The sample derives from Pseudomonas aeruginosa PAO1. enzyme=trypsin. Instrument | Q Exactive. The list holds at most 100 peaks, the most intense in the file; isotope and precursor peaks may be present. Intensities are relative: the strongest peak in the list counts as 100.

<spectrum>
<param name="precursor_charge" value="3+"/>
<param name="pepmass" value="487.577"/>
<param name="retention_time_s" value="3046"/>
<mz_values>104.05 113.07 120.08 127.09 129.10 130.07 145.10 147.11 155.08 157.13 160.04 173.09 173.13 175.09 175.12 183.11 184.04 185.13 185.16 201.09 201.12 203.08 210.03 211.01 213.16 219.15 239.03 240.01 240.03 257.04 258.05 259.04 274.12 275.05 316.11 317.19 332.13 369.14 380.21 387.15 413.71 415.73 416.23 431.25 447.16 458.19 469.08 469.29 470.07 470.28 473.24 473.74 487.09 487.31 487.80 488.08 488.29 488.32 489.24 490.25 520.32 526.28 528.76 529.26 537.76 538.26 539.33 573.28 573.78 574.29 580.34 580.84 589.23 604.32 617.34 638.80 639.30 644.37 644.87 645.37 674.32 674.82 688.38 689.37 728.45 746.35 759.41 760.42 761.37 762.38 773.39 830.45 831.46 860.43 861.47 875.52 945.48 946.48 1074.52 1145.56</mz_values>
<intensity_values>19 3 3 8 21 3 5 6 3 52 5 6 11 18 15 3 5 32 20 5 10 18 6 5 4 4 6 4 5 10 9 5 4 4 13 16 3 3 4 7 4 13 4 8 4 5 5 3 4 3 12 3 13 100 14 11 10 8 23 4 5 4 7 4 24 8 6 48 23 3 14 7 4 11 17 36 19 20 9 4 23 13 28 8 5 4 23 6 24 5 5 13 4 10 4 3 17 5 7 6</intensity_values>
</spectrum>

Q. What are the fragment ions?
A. y(1) = 175.12, y(3) = 317.19, y(5) = 489.24, y(6) = 617.34, y(7) = 688.38, y(8) = 759.41, y(8)^2 = 380.21, y(9) = 830.45, y(9)^2 = 415.73, y(10) = 945.48, y(10)^2 = 473.24, y(11) = 1074.52, y(11)^2 = 537.76, y(12) = 1145.56, y(12)^2 = 573.28, y(13)^2 = 638.80, y(14)^2 = 674.32, b(2) = 185.13, y(11)-H2O^2 = 528.76, a(2) = 157.13, int. AE-CO = 173.09, int. AM-CO = 175.09, int. AE = 201.09, int. AM = 203.08, int. AMA = 274.12, int. AED = 316.11, int. MAE = 332.13, int. AEDA = 387.15, int. MAED = 447.16, Imm-M = 104.05, y(9)^2+i = 416.23, y(10)^2+i = 473.74, y(5)+i = 490.25, y(11)-H2O^2+i = 529.26, y(11)^2+i = 538.26, y(12)^2+i = 573.78, y(13)^2+i = 639.30, y(14)^2+i = 674.82, y(8)+i = 760.42, y(9)+i = 831.46, y(10)+i = 946.48

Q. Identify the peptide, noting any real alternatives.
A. LAMAEDAAAKGDAAR [0.99]

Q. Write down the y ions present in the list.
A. y1, y3, y5, y6, y7, y8, y9, y10, y11, y12, y13 and y14.